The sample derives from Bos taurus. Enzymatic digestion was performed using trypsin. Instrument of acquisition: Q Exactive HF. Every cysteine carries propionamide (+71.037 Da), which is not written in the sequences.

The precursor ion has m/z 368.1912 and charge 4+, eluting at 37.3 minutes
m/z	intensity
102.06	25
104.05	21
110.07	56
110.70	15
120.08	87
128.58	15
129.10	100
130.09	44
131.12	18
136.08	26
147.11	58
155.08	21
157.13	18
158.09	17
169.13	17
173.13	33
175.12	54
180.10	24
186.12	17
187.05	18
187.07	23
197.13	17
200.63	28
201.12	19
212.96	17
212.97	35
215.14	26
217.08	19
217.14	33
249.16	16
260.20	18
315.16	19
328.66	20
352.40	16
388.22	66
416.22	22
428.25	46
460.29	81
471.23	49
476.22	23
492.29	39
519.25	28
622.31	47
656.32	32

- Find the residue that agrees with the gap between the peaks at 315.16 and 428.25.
  They sit 113.09 apart, and that matches leucine or isoleucine (L/I) (residue mass 113.08).

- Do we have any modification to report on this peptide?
  No reportable modification.

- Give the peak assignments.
  102.06 imm. E; 104.05 imm. M; 110.07 imm. H; 129.10 y(1)-H2O; 130.09 y(1)-NH3; 147.11 y(1); 186.12 b(2); 315.16 b(3); 328.66 y(6)^2; 388.22 y(4); 428.25 b(4); 471.23 y(9)^2; 519.25 y(5); 656.32 y(6)

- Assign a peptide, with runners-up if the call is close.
  KGEITGEVHMPSGK 99%

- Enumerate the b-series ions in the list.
  b2, b3 and b4.